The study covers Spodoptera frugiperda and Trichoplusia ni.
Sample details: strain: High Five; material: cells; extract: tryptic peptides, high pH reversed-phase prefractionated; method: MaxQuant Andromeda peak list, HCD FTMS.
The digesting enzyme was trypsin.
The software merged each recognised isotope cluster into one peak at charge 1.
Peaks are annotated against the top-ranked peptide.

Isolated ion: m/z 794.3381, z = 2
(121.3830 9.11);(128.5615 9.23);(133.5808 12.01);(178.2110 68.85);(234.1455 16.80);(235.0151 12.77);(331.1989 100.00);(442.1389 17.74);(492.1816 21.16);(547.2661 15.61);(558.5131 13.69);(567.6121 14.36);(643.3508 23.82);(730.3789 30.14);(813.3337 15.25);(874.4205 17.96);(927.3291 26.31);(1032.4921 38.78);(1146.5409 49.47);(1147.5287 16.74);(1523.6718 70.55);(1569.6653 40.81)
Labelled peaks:
234.1455,y2
331.1989,y3
442.1389,b3
492.1816,b4-CH4SO
643.3508,y6
730.3789,y7
874.4205,y9
927.3291,b9-H2O
1032.4921,y11
1146.5409,y12
Proposed peptides: {"[Acetyl]-M[Oxidation]DHNSAGSSPNTPSK": 0.99}
Modified residues: acetylation on the N-terminus and oxidation on M1
Molecular formula: C62H98N20O27S
Error: -0.9 ppm
Matched intensity: 53%
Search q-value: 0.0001
Protein match: TBC1 domain family member 5 (LOC113500430, A0A7E5W974)
Protein positions: 1-15
Protein's organism: Trichoplusia ni
Observed mass: 1586.662 Da
Order not shown by the fragments: M1-H3, S5-A6, G7-S8, P10-T12, S14-K15